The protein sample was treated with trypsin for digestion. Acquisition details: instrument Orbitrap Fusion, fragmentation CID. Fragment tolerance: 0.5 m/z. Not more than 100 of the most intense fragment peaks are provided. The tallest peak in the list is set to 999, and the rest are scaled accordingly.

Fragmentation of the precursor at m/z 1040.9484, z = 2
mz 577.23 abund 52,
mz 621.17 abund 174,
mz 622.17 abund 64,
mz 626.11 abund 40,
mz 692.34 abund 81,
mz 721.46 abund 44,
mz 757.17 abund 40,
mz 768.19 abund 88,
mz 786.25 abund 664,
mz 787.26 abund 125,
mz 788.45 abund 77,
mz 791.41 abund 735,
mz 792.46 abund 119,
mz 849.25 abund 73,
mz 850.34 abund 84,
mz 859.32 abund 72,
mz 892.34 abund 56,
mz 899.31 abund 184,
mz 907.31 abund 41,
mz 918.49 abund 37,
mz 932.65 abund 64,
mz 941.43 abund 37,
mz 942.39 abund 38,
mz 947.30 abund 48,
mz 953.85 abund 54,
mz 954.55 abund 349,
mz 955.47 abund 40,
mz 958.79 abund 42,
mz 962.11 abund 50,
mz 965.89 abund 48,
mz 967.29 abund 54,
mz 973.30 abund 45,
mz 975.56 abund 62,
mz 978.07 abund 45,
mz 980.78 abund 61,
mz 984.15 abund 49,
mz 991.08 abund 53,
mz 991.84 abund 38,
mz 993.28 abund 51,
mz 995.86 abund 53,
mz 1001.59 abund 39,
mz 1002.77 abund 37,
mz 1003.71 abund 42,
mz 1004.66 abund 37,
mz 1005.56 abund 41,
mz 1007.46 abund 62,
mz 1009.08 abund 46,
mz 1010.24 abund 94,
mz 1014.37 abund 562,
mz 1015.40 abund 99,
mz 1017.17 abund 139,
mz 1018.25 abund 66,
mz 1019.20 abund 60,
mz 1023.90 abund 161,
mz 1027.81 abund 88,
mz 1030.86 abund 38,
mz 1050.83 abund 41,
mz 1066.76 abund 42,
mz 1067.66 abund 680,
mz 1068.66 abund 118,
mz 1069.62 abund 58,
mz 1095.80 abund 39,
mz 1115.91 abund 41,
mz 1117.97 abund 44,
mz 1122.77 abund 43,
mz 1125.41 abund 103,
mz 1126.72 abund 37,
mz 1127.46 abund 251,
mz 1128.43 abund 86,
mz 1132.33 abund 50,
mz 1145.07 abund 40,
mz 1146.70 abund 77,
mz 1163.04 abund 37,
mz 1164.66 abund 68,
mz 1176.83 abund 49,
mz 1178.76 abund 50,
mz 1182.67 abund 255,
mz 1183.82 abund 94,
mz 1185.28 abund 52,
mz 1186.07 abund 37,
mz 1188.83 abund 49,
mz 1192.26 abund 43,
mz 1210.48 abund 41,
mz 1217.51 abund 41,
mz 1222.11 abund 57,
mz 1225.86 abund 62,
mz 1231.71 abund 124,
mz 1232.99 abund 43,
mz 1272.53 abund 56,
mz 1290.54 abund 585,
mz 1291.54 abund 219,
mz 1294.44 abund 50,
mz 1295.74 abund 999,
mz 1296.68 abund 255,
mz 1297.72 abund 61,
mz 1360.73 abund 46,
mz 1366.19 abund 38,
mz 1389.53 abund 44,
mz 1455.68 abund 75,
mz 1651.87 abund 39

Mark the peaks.
b4 at 692.34; y6-H2O at 768.19; y6 at 786.25; y6 M+1 at 787.26; b5 at 791.41; b5 M+1 at 792.46; y7 at 899.31; b6 at 954.55; b6 M+1 at 955.47; y8 at 1014.37; y8 M+1 at 1015.40; b7 at 1067.66; b7 M+1 at 1068.66; y9 at 1127.46; y9 M+1 at 1128.43; b8-H2O at 1164.66; b8 at 1182.67; b8 M+1 at 1183.82; y10-H2O at 1272.53; y10 at 1290.54; y10 M+1 at 1291.54; b9 at 1295.74; b9 M+1 at 1296.68; y11 at 1389.53; b10 at 1455.68

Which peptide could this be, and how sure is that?
(tmt)-EAFDVYLDIC(cam)DDDDF (99%)

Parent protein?
WD repeat domain phosphoinositide-interacting protein 4 (WDR45, Q9Y484), residues 346 to 360.